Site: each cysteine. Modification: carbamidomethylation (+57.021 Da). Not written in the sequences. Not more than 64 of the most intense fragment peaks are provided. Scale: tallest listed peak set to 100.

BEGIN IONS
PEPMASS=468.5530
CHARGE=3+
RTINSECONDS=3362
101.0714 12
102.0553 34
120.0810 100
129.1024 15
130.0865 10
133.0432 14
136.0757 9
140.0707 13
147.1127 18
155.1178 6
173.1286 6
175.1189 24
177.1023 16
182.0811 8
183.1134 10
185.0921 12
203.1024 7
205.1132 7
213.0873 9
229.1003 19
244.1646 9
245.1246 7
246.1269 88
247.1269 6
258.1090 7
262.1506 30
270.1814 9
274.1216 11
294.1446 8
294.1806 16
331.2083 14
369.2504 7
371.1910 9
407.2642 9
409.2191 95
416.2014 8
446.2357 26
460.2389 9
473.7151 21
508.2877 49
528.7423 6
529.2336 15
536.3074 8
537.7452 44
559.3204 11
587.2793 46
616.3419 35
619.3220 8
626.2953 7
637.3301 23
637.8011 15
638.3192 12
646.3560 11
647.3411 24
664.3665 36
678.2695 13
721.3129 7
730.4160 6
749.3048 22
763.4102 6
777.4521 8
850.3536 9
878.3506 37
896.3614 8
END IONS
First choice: ETVQDTAEVFSR with a sodium ion in place of a proton (+21.982 Da); the site is not settled (confidence 0.90)
Source protein: ornithine carbamoyltransferase (GL50803_0010311, E2RTT6)
Position in protein: 87-98
Taxon: Giardia intestinalis
Precursor neutral mass: 1402.637 Da
Labelled peaks:
imm(F) 120.0810
y3 409.2191
y4 508.2877
y10++ 587.2793
y9++ 537.7452
b8-H2O 878.3506
a1 102.0553
y2 262.1506
y1 175.1189
y5 637.3301
b7-H2O 749.3048
y8++ 473.7151
y11++ 637.8011
y9-NH3++ 529.2336
b6-H2O 678.2695
imm(Q) 101.0714
b2-H2O 213.0873
y5-H2O 619.3220
b8 896.3614
y2-NH3 245.1246
y3++ 205.1132
a2 203.1024
y9-H2O++ 528.7423

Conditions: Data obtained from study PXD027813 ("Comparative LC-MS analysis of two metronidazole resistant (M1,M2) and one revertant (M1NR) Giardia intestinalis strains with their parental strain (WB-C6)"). The origin of the sample is Giardia lamblia ATCC 50803. Conditions of this sample: material: trophozoite cells; medium: TYI-S-33; strain: WB-C6; genotype: parental, metronidazole sensitive. The protease used was trypsin. Instrument: Q Exactive Plus (fragmentation by HCD).